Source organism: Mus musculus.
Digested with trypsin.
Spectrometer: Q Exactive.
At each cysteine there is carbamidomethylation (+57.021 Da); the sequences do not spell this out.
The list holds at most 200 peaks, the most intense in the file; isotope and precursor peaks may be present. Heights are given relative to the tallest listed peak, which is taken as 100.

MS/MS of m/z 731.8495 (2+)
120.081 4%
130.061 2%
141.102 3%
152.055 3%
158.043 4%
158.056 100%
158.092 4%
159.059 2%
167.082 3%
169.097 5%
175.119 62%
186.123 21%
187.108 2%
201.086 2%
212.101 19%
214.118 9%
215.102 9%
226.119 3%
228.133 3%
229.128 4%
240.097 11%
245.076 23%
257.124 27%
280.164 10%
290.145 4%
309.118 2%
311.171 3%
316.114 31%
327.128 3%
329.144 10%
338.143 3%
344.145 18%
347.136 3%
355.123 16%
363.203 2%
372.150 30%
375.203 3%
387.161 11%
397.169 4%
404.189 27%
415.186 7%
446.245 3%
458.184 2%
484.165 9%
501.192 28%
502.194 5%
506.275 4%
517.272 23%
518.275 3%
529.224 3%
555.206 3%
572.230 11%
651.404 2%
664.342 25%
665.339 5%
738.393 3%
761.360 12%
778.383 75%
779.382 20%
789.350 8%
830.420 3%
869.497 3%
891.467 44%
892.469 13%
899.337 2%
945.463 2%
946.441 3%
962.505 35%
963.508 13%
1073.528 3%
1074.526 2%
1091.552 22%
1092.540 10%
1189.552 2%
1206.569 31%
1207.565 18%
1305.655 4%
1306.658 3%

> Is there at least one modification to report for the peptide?
Yes. The peptide carries the following: carbamylation on the N-terminus.

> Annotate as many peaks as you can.
175.119 -> y1, 290.145 -> y2, 404.189 -> y3, 517.272 -> y4, 664.342 -> y5, 778.383 -> y6, 891.467 -> y7, 962.505 -> y8, 1091.552 -> y9, 1206.569 -> y10, 158.056 -> b1, 257.124 -> b2, 372.150 -> b3, 501.192 -> b4, 572.230 -> b5, 158.092 -> y1-NH3, 387.161 -> y3-NH3, 761.360 -> y6-NH3, 1073.528 -> y9-H2O, 1189.552 -> y10-NH3, 240.097 -> b2-NH3, 355.123 -> b3-NH3, 484.165 -> b4-NH3, 555.206 -> b5-NH3, 130.061 -> a1, 229.128 -> a2, 187.108 -> internal VD-CO, 201.086 -> internal EA, 215.102 -> internal VD, 228.133 -> internal IN, 245.076 -> internal DE, 316.114 -> internal DEA, 344.145 -> internal VDE, 375.203 -> internal INF, 120.081 -> immonium F, 159.059 -> b1 13C, 502.194 -> b4 13C, 518.275 -> y4 13C, 665.339 -> y5 13C, 779.382 -> y6 13C, 892.469 -> y7 13C, 963.508 -> y8 13C, 1074.526 -> y9-H2O 13C, 1207.565 -> y10 13C

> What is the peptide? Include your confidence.
[Carbamyl]-NVDEAINFINDR, probability 85%

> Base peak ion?
That peak, m/z 158.056, is b1: the first residue (N), charge 1+.

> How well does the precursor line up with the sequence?
The m/z calculates to 731.8497, so the error is -0.3 ppm.

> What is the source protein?
Aldehyde dehydrogenase family 3 member A2 (Aldh3a2, P47740), residues 344 to 355; it is shared, with other genes numbering 2.